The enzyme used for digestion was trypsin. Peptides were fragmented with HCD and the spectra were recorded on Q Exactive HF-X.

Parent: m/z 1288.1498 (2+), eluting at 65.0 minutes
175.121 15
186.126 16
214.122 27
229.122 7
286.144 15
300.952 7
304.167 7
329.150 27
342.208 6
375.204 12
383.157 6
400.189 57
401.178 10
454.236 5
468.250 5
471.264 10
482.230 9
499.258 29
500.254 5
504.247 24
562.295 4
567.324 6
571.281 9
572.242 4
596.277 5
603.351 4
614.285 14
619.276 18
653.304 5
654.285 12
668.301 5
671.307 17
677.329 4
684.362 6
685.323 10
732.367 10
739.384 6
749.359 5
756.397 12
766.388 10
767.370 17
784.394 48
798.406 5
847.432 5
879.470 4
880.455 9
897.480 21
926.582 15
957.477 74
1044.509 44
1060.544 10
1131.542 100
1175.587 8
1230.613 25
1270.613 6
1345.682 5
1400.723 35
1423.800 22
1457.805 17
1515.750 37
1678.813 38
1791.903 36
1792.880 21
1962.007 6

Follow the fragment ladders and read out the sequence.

Taking the precursor at m/z 1288.1498 with its charge of 2+, we get a neutral mass of 2574.285 Da.

Beginning at water plus a proton (19.018), read the y ions from the C-terminus:
y1 175.121: +156.103 = R
y2 304.167: +129.046 = E
y3 375.204: +71.037 = A
y4 504.247: +129.043 = E
y5 619.276: +115.029 = D
y6 732.367: +113.091 = L/I
y8 957.477: +225.110 = a gap (could be P + Q, in either order)
y9 1044.509: +87.032 = S
y10 1131.542: +87.033 = S
y11 1230.613: +99.071 = V
y13 1400.723: +170.110 = a gap (could be A + V, or G + L/I, in either order)
y14 1515.750: +115.027 = D
y15 1678.813: +163.063 = Y
y16 1791.903: +113.090 = L/I
y18 1962.007: +170.104 = a gap (could be A + V, or G + L/I, in either order)
Gap from the last y ion to MH+: 613.29 = a gap of unknown composition

b ladder, read from the N-terminal end, beginning with a proton (1.007):
b2 214.122: +213.115 = a gap (could be G + R, or N + V, in either order)
b3 329.150: +115.028 = D
b4 400.189: +71.039 = A
b5 499.258: +99.069 = V
b6 614.285: +115.027 = D
b7 671.307: +57.022 = G
b8 784.394: +113.087 = L/I
b9 897.480: +113.086 = L/I
b10 1060.544: +163.064 = Y
b 1345.682: +285.138 = a gap (could be E + R, or V + W, in either order)

These steps get as far as <gap 213.115>DAVDGLLYD<gap 170.110>VSS<gap 225.110>LDEAER, leaving the gaps open. Any L could be I.

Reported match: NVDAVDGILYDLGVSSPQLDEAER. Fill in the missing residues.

213.115 Da is NV, whose residues add up to 213.111.
170.110 Da is LG, whose residues add up to 170.106.
225.110 Da is PQ, whose residues add up to 225.111.
Calculated mass 2574.245 Da; observed 2574.285 Da.

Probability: 99%
Ions assigned: y1 = 175.12 | y2 = 304.17 | y3 = 375.20 | y4 = 504.25 | y5 = 619.28 | y6 = 732.37 | y8 = 957.48 | y9 = 1044.51 | y10 = 1131.54 | y11 = 1230.61 | y13 = 1400.72 | y14 = 1515.75 | y15 = 1678.81 | y16 = 1791.90 | y18 = 1962.01 | b2 = 214.12 | b3 = 329.15 | b4 = 400.19 | b5 = 499.26 | b6 = 614.29 | b7 = 671.31 | b8 = 784.39 | b9 = 897.48 | b10 = 1060.54 | b13 = 1345.68 | y12-NH3 = 1270.61 | b5-NH3 = 482.23 | b6-H2O = 596.28 | b7-H2O = 653.30 | b7-NH3 = 654.29 | b8-H2O = 766.39 | b8-NH3 = 767.37 | b9-H2O = 879.47 | b9-NH3 = 880.46 | a2 = 186.13 | a5 = 471.26 | a8 = 756.40 | DL internal = 229.12 | VDA internal = 286.14 | PQLD internal = 454.24